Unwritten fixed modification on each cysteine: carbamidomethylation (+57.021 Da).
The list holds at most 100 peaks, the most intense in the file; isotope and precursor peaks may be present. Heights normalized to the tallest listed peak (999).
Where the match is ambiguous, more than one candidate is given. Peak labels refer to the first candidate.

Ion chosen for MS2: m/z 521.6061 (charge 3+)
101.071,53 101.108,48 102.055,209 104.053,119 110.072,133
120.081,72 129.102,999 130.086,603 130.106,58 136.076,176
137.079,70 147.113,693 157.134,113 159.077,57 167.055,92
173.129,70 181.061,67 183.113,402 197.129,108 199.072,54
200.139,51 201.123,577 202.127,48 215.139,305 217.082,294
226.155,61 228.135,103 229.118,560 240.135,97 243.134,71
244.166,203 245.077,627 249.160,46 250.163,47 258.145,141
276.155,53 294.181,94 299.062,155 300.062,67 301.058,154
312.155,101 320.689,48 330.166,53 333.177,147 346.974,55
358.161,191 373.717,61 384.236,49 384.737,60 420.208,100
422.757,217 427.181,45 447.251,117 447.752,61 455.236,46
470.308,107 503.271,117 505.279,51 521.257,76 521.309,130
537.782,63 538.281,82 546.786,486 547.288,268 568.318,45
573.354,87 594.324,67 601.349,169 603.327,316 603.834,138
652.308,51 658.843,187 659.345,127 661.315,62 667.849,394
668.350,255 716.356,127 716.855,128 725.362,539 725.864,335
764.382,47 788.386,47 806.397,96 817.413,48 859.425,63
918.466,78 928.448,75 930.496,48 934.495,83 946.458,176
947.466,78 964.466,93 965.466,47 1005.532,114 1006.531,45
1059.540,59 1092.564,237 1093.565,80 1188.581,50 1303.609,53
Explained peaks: 129.102 y1-H2O, 147.113 y1, 245.077 internal DE, 130.086 y1-NH3, 201.123 a2, 229.118 b2, 725.362 y13^2, 546.786 y10^2, 667.849 y12^2, 725.864 y13^2 iso1, 603.327 y11^2, 215.139 internal EL-CO, 217.082 internal DE-CO, 547.288 y10^2 iso1, 668.350 y12^2 iso1, 1092.564 y10, 102.055 imm. E, 358.161 b3, 658.843 y12-H2O^2, 333.177 y3, 258.145 y2-H2O, 603.834 y11^2 iso1, 716.855 y13-NH3^2, 659.345 y12-H2O^2 iso1, 716.356 y13-H2O^2, 503.271 y9^2, 1005.532 y9, 420.208 y4, 806.397 y7, 934.495 y8, 538.281 y10-H2O^2 iso1, 1093.565 y10 iso1, 243.134 internal EL, 594.324 y11-H2O^2, 537.782 y10-H2O^2, 130.106 y1-H2O iso1, 159.077 internal SA, 276.155 y2, 330.166 a3, 200.139 internal AK, 101.108 imm. K, 202.127 a2 iso1, 788.386 y7-H2O, 1006.531 y9 iso1
Suggested sequence: LDELSAKRETSGEK
Assignment confidence: high, 99%
Error: +1.1 ppm | Cleavages seen: 11 of 13 | Stretches of unproven order: R8-T10

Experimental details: Sample organism: Mus musculus. The sample: fraction: SAX fraction pH 11. Enzyme used for proteolysis: trypsin. Spectra were acquired by HCD fragmentation.